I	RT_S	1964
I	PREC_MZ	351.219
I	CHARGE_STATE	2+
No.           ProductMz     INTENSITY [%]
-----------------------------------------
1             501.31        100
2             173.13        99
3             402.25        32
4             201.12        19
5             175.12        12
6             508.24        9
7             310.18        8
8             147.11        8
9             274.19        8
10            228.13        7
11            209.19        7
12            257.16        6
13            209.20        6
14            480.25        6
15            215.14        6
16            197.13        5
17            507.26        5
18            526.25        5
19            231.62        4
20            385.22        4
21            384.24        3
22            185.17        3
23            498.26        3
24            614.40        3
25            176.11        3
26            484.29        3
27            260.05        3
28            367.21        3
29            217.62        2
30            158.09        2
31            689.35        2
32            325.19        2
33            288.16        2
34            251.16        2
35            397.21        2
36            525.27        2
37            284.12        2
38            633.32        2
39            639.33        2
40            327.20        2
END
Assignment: VTVGGIR (0.70)
Precursor neutral mass: 700.423 Da
Peak annotations: 158.09 [y1-NH3] | 173.13 [a2] | 175.12 [y1] | 201.12 [b2] | 228.13 [int. GGI] | 251.16 [y5^2] | 327.20 [int. VGGI] | 384.24 [y4-H2O] | 385.22 [y4-NH3] | 402.25 [y4] | 484.29 [y5-NH3] | 501.31 [y5]

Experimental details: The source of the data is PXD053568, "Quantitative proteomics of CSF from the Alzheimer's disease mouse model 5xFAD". Source organism: Mus musculus. 5 µL CSF digested with LysC/trypsin in ammonium bicarbonate with deoxycholate, reduced and alkylated, STAGE-tip C18 desalting; EASY-nLC 1000, 120 min gradient, Q Exactive HF, DDA and DIA; label-free quantification. The sample: material: cerebrospinal fluid. Digest: trypsin. Spectra were recorded on Q Exactive HF using HCD fragmentation.